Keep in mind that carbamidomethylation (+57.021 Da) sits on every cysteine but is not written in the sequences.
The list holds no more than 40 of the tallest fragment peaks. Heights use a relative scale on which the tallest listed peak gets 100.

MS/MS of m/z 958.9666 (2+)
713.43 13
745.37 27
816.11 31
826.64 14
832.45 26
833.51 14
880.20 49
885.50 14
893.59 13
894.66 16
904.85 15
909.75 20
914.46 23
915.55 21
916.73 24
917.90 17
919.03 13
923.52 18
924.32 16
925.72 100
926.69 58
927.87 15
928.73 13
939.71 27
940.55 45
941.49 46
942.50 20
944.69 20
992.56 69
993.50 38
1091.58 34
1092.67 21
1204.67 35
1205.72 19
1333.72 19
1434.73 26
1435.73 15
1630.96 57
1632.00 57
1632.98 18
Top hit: SAKPVTELVCSGQCGPAR, probability 0.99
Calculated mass: 1915.9244 Da
Matched intensity: 64%
Backbone bonds with an ion: 9 of 17
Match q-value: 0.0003
Protein: Sclerostin (SOST, Q9BQB4)
Protein's organism: Homo sapiens
Neutral mass: 1915.919 Da
Order not shown by the fragments: S1-A2, P4-V5, G12-R18
Matched peaks:
b(7)+: 713.43
y(7)+: 745.37
y(15)++: 816.11
b(8)+: 826.64
y(8)+: 832.45
y(8)+ iso1: 833.51
y(16)++: 880.20
b(9)+: 925.72
b(9)+ iso1: 926.69
y(9)+: 992.56
y(9)+ iso1: 993.50
y(10)+: 1091.58
y(10)+ iso1: 1092.67
y(11)+: 1204.67
y(11)+ iso1: 1205.72
y(12)+: 1333.72
y(13)+: 1434.73
y(13)+ iso1: 1435.73
y(15)+: 1630.96
y(15)+ iso1: 1632.00

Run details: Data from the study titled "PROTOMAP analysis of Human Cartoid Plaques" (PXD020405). Source species: Homo sapiens. Conditions of this sample: material: carotid atherosclerotic plaque tissue; clinical group: carotid atherosclerosis; method: SDS-PAGE in-gel tryptic digest, label-free LC-MS/MS; fraction: gel band 17. Peptides were produced with trypsin as the protease. Acquired with CID fragmentation. Fragments were measured at unit resolution, so match them within 0.5 m/z.